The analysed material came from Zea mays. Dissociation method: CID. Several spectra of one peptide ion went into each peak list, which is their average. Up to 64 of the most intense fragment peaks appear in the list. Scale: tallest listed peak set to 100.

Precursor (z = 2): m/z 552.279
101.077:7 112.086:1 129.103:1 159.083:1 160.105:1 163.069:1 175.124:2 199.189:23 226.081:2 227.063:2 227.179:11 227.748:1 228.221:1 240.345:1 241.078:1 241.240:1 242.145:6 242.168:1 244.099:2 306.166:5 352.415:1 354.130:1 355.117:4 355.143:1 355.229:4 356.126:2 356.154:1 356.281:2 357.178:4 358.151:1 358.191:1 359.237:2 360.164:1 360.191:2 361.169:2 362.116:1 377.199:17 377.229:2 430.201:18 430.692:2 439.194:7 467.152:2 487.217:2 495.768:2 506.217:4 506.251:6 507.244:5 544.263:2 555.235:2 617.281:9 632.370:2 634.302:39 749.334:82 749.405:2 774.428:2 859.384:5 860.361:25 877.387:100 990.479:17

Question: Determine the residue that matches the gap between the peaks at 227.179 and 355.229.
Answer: Difference 128.050, in line with glutamine (Q) (residue mass 128.059).

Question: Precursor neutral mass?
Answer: Computed: 1102.543 Da. Method: (m/z − 1.00728) × 2.

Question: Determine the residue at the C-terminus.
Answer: R (arginine).

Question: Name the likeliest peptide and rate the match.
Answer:
  LLQDQEAMR, confident

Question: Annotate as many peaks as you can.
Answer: [(112.086, "immonium R-NH3"), (175.124, "y1"), (199.189, "a2"), (227.179, "b2"), (244.099, "int QD"), (306.166, "y2"), (355.229, "b3"), (357.178, "int LQD"), (360.164, "y3-NH3"), (377.199, "y3"), (430.201, "y7-H2O^2+"), (430.692, "y7-NH3^2+"), (439.194, "y7^2+"), (487.217, "y8-NH3^2+"), (506.251, "y4"), (617.281, "y5-NH3"), (634.302, "y5"), (749.334, "y6"), (859.384, "y7-H2O"), (860.361, "y7-NH3"), (877.387, "y7"), (990.479, "y8")]

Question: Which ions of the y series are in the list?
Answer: y1, y2, y3, y4, y5, y6, y7 and y8.

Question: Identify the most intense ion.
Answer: The ion observed at m/z 877.387 is y7. It represents the last 7 residues (QDQEAMR), charge 1+.

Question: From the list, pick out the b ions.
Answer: b2 and b3.

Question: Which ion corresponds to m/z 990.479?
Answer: The ion y8 gives the peak at m/z 990.479; it corresponds to the last 8 residues (LQDQEAMR), charge 1+.